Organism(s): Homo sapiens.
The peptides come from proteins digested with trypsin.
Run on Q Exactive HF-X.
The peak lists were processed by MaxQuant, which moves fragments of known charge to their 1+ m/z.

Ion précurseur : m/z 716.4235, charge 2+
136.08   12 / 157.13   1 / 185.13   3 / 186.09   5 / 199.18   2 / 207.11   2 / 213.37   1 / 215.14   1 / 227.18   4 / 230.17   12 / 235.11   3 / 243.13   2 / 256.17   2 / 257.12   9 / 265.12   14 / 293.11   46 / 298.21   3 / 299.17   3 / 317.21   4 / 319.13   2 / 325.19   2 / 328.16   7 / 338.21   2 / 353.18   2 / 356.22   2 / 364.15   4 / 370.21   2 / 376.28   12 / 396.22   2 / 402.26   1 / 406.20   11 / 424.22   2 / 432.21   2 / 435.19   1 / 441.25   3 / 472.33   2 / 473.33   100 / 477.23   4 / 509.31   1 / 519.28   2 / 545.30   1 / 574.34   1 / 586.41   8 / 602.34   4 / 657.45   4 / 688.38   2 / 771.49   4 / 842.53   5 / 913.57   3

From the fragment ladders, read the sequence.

The precursor sits at m/z 716.4235 with charge 2+, so the neutral mass is 1430.832 Da.

y series, C-terminal residue first, counted from water plus a proton (19.018):
y1 376.28: +357.26 = K(+229.16)
y2 473.33: +97.05 = P
y3 586.41: +113.08 = L/I
y4 657.45: +71.04 = A
y5 771.49: +114.04 = N
y6 842.53: +71.04 = A
y7 913.57: +71.04 = A
Step from the last y ion to MH+: 518.27 = residues not identified by this step

b ladder (N-terminus first), start = proton (1.007):
b2 293.11: +292.10 = a mass that would fit E + Y
b3 406.20: +113.09 = L/I
b4 519.28: +113.08 = L/I

That gives [292.10 Da]LLAANALPK(+229.16); these steps do not settle the rest. Any L could be I.

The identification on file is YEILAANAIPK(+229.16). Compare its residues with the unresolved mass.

292.10: YE, 292.106 by calculation
Peptide mass: 1430.834 Da (calculated).

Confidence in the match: 0.99
Peaks accounted for: immonium Y (136.08), internal-LA-CO (157.13), internal-LA (185.13), internal-AN (186.09), internal-IL-CO (199.18), internal-EI-CO (215.14), internal-IL (227.18), whole tag (230.17), internal-EI (243.13), internal-LAA (256.17), internal-AAN (257.12), a2 (265.12), b2 (293.11), internal-ILA (298.21), internal-AANA (328.16), internal-EIL-H2O (338.21), internal-EIL (356.22), internal-LAAN (370.21), y1 (376.28), internal-NAIP (396.22), b3 (406.20), y2 (473.33), b4 (519.28), y3 (586.41), y4 (657.45), y5 (771.49), y6 (842.53), y7 (913.57)